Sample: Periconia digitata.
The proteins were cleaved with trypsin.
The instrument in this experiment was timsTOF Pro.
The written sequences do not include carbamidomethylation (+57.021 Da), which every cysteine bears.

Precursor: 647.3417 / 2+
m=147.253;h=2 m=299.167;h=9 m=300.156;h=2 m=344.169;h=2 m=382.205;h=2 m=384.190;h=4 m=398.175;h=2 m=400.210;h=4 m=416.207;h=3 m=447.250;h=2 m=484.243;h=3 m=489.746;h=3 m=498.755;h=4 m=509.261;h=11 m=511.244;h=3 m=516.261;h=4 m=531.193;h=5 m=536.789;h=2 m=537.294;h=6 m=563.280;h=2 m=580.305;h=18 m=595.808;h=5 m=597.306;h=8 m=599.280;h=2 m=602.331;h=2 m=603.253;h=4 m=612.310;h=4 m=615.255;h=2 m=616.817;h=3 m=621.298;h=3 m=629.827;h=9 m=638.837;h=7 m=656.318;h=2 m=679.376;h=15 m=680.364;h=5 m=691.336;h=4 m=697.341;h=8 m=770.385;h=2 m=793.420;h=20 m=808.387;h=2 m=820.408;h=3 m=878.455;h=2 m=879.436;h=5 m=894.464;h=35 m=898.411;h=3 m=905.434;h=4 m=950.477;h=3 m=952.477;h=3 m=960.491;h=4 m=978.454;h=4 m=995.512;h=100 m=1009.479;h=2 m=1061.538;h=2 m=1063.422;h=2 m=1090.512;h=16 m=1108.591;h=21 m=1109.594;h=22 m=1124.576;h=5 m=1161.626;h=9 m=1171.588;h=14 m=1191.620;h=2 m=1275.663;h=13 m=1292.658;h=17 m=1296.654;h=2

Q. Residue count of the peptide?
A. A total of 13 residues.

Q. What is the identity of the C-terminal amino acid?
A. Lysine, symbol K.

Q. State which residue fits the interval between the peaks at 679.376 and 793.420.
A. The distance between the peaks is 114.044, which fits the residue mass of asparagine (N), 114.043.

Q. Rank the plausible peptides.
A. NALTTNVAGFSAK
P(correct): 99%

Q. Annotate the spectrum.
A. y10 at 995.512; y9 at 894.464; y11 M+1 at 1109.594; y11 at 1108.591; y8 at 793.420; y6 at 580.305; y7 at 679.376; y12-H2O at 1161.626; b3 at 299.167; b6-H2O at 597.306; b7-NH3 at 697.341; parent-NH3++ at 638.837; b5-NH3 at 484.243; y10-NH3++ at 489.746; y6-NH3 at 563.280; b4-H2O at 382.205